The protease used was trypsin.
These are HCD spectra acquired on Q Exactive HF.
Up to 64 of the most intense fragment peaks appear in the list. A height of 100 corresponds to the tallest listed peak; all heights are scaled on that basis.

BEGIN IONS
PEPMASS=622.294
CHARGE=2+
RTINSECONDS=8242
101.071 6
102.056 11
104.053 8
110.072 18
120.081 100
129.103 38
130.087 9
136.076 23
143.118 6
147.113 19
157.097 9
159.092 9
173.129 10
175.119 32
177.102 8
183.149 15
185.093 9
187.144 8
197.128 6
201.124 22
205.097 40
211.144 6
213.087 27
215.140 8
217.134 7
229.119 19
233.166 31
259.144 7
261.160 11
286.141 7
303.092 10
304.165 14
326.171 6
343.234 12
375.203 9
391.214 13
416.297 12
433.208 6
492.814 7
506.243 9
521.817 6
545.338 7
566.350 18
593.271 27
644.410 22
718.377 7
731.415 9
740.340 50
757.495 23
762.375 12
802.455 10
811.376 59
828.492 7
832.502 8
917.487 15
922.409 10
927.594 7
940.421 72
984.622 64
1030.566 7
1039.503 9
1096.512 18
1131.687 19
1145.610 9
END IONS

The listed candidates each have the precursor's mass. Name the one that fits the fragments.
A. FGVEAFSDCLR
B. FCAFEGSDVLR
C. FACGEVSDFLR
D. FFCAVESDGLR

(A)

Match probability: 99%
Fragment annotation:
- imm(E), 102.056
- imm(F), 120.081
- int(GV-CO), 129.103
- int(GV), 157.097
- y1, 175.119
- a2, 177.102
- int(VE-CO), 201.124
- b2, 205.097
- int(VE), 229.119
- int(GVE), 286.141
- b3, 304.165
- y3, 391.214
- b4, 433.208
- y4, 506.243
- y5, 593.271
- y6, 740.340
- y7, 811.376
- y8-H2O, 922.409
- y8, 940.421
- y9, 1039.503
- y10, 1096.512